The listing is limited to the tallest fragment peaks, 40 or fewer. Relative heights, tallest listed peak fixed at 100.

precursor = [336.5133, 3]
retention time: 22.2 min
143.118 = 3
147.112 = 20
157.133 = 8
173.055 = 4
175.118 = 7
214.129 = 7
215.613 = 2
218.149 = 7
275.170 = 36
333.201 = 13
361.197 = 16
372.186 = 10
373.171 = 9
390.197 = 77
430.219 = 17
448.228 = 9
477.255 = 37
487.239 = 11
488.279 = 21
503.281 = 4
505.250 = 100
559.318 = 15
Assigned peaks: 147.112 [y1], 173.055 [internal DG], 214.129 [b2], 215.613 [b4-18^2+], 218.149 [y2], 275.170 [y3], 333.201 [a3], 361.197 [b3], 372.186 [y4-18], 373.171 [y4-17], 390.197 [y4], 430.219 [b4-18], 448.228 [b4], 477.255 [a5], 487.239 [b5-18], 503.281 [y5], 505.250 [b5]
Match: RGFSGLDGAK
Certainty: 99%
Not ruled out: none in contention
Modifications: none
Molecular formula: C43H70N14O14
Theoretical neutral mass: 1006.5196 Da
Precursor mass error: -1.5 ppm
Precursor neutral mass: 1006.518 Da
Peptide ends: one end was not made by the enzyme
Residues the ladder does not order: R1-G2

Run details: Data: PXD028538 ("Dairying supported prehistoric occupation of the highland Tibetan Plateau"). Sample species: Homo sapiens. Experimental condition: extract: SP3 protein extraction, tryptic peptides. Digestion protease: trypsin. Spectra from Q Exactive.